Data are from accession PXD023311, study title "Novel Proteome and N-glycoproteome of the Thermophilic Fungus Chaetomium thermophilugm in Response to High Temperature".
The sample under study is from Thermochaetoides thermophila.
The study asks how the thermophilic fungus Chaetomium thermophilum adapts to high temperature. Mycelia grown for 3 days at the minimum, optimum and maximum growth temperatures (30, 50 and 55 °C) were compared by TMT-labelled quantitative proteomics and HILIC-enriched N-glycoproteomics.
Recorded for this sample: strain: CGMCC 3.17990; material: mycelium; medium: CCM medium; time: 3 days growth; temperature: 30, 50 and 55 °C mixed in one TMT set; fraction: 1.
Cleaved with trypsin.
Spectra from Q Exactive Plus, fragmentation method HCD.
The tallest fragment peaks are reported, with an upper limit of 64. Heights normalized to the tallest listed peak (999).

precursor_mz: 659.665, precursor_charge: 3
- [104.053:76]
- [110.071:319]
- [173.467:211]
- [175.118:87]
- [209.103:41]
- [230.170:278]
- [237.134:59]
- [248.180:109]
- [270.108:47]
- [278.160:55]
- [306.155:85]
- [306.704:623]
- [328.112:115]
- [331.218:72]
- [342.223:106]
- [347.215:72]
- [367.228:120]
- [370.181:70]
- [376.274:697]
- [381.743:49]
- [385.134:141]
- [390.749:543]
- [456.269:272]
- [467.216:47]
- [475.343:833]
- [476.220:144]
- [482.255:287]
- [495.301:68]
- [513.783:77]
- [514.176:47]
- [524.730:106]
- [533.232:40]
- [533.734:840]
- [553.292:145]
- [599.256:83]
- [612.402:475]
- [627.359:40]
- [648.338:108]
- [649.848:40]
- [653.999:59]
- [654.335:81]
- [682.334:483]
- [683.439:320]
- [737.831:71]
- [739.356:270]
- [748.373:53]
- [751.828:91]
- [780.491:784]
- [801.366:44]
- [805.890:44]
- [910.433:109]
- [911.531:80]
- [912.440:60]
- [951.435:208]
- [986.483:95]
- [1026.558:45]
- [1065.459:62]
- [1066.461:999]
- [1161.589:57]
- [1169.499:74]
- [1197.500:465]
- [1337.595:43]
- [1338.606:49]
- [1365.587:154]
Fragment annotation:
m/z 376.274: y1 +K[TMT6plex]
m/z 475.343: y2 +V
m/z 612.402: y3 +H
m/z 306.704: y3^2+
m/z 683.439: y4 +A
m/z 342.223: y4^2+
m/z 780.491: y5 +P
m/z 390.749: y5^2+
m/z 911.531: y6 +M
m/z 456.269: y6^2+
m/z 1026.558: y7 +D
m/z 513.783: y7^2+
m/z 648.338: y10^2+ +GPD
m/z 748.373: y12^2+ +AE
m/z 805.890: y13^2+ +D
m/z 367.228: b1 +[TMT6plex]-H
m/z 482.255: b2 +D
m/z 553.292: b3 +A
m/z 682.334: b4 +E
m/z 739.356: b5 +G
m/z 370.181: b5^2+
m/z 951.435: b7 +PD
m/z 476.220: b7^2+
m/z 1066.461: b8 +D
m/z 533.734: b8^2+
m/z 1197.500: b9 +M
m/z 599.256: b9^2+
m/z 1365.587: b11 +PA
m/z 751.828: b12^2+ +H
m/z 801.366: b13^2+ +V
m/z 467.216: b7-H2O^2+
m/z 524.730: b8-H2O^2+
m/z 654.335: a4
m/z 1169.499: a9
m/z 1337.595: a11
m/z 209.103: AH internal
m/z 237.134: HV internal
m/z 270.108: GPD internal
m/z 306.155: PAH internal
m/z 328.112: PDD internal
m/z 385.134: GPDD internal
m/z 104.053: immonium M
m/z 110.071: immonium H
m/z 230.170: cleaved tag
m/z 1338.606: a11 isotope
Likeliest peptide: [TMT6plex]-HDAEGPDDMPAHVK[TMT6plex]
P(correct): 99%
Alternatives: none
Modified residues: a TMT 6/10/11-plex tag on the N-terminus and a TMT 6/10/11-plex tag on K14
Explained intensity: 89%
Bond coverage: 12 of 13
Taxon: Chaetomium thermophilum
Observed mass: 1975.973 Da